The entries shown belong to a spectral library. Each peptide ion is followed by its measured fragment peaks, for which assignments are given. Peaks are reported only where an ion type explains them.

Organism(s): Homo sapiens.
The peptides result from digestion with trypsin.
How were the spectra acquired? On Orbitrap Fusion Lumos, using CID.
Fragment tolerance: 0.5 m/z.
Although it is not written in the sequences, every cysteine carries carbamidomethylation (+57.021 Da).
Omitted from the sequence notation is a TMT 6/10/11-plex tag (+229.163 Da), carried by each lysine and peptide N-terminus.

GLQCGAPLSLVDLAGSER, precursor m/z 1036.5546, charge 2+
• 400.28   0.06 = b2
• 448.19   0.07 = y4
• 500.33   0.06 = a3
• 519.33   0.06 = y5
• 528.40   0.14 = b3
• 614.37   0.16 = y6-H2O
• 632.39   0.75 = y6
• 633.33   0.05 = y6 M+1
• 660.49   0.09 = a4
• 688.46   0.10 = b4
• 730.47   0.05 = y7-NH3
• 745.45   0.27 = b5
• 747.45   0.14 = y7
• 788.56   0.26 = a6
• 816.50   0.71 = b6
• 846.52   0.14 = y8
• 913.61   0.04 = b7
• 959.56   0.08 = y9
• 1026.65   0.09 = b8
• 1027.81   0.11 = p-H2O(2+)
• 1113.64   0.14 = b9
• 1208.76   0.05 = b10-H2O
• 1226.74   0.14 = b10
• 1238.82   0.08 = y12-H2O
• 1256.78   0.88 = y12
• 1257.73   0.04 = y12 M+1
• 1325.76   0.21 = b11
• 1327.74   0.11 = y13
• 1384.84   0.25 = y14
• 1440.88   1.00 = b12
• 1441.78   0.07 = b12 M+1
• 1544.86   0.24 = y15
• 1553.94   0.10 = b13
• 1624.97   0.12 = b14
• 1655.83   0.08 = y16-NH3
• 1672.92   0.11 = y16
• 1898.04   0.10 = b17
Assignment confidence: 99%

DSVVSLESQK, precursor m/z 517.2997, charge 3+
• 296.30   0.18 = y3(2+)
• 345.26   0.04 = b1
• 350.23   0.10 = b5-H2O(2+)
• 376.33   0.82 = y1
• 377.27   0.04 = y1 M+1
• 406.80   0.58 = b6-H2O(2+)
• 408.40   0.12 = y5-H2O(2+)
• 415.79   0.26 = b6(2+)
• 417.30   0.08 = y5(2+)
• 451.91   0.09 = y6-H2O(2+)
• 460.87   0.07 = y6(2+)
• 480.38   1.00 = b7(2+)
• 487.40   0.08 = y2-NH3
• 504.39   0.37 = y2
• 511.34   0.55 = p-H2O(3+)
• 523.77   0.15 = b8(2+)
• 531.37   0.07 = b3
• 532.33   0.03 = b3 M+1
• 573.42   0.05 = y3-H2O
• 574.43   0.08 = y3-NH3
• 578.93   0.11 = b9-H2O(2+)
• 587.92   0.15 = b9(2+)
• 591.45   0.52 = y3
• 592.40   0.04 = y3 M+1
• 630.43   0.34 = b4
• 631.35   0.03 = b4 M+1
• 699.45   0.16 = b5-H2O
• 702.44   0.10 = y4-H2O
• 717.45   0.23 = b5
• 718.46   0.02 = b5 M+1
• 720.49   0.13 = y4
• 830.60   0.22 = b6
• 831.54   0.04 = b6 M+1
• 959.62   0.19 = b7
• 960.63   0.03 = b7 M+1
• 1046.57   0.02 = b8
Assignment confidence: 99%

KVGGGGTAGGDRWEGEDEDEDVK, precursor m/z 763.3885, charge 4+
• 376.35   0.23 = y1
• 475.38   0.33 = y2
• 476.41   0.08 = y2 M+1
• 491.55   0.18 = b12(3+)
• 543.93   0.12 = b8(2+)
• 587.30   0.08 = b1
• 590.46   0.11 = y3
• 596.66   0.43 = b14(3+)
• 615.50   0.35 = b15(3+)
• 658.63   0.37 = b11(2+) or a2
• 696.92   1.00 = b17(3+)
• 719.46   0.27 = y4
• 720.59   0.08 = y4 M+1
• 736.46   0.10 = b12(2+)
• 740.01   0.25 = b18(3+)
• 743.56   0.11 = b3
• 778.36   0.44 = b19(3+)
• 834.57   0.11 = y5
• 868.57   0.10 = y12(2+)
• 963.66   0.22 = y6
• 1078.65   0.05 = y7
• 1264.61   0.05 = y9
• 1289.06   0.19 = b21(2+)
Assignment confidence: 99%